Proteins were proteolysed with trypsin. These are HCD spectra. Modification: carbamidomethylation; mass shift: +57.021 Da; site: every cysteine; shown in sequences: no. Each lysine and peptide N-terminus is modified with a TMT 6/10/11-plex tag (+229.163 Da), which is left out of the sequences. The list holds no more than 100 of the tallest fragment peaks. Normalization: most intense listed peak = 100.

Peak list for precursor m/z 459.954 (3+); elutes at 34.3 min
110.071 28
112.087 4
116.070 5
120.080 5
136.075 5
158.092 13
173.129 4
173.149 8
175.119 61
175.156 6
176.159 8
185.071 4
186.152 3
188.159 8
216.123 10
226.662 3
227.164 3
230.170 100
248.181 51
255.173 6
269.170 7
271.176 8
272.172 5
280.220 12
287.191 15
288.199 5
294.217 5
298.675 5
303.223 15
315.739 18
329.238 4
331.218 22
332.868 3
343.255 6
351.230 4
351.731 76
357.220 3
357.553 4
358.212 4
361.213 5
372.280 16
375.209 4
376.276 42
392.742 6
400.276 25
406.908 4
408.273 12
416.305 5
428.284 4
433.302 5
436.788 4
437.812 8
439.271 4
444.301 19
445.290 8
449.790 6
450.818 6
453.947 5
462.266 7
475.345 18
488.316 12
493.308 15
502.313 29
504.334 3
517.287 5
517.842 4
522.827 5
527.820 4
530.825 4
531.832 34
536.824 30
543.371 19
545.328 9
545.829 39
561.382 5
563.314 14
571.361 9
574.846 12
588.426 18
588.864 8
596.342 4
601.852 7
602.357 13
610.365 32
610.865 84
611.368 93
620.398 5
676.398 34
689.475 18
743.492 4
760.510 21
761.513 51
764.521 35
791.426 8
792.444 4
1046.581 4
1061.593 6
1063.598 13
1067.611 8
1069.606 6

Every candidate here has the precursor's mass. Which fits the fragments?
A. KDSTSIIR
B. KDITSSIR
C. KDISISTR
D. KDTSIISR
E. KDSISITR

B

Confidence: 99%
Explained peaks:
  175.119 y1
  288.199 y2
  462.266 y4
  563.314 y5
  676.398 y6
  791.426 y7
  294.217 b1 2+
  351.731 b2 2+
  408.273 b3 2+
  502.313 b5 2+
  545.829 b6 2+
  158.092 y1-NH3
  271.176 y2-NH3
  358.212 y3-NH3
  449.790 b4-H2O 2+
  493.308 b5-H2O 2+
  536.824 b6-H2O 2+
  453.947 p-H2O 3+
  112.087 imm(R-NH3)
  230.170 intact tag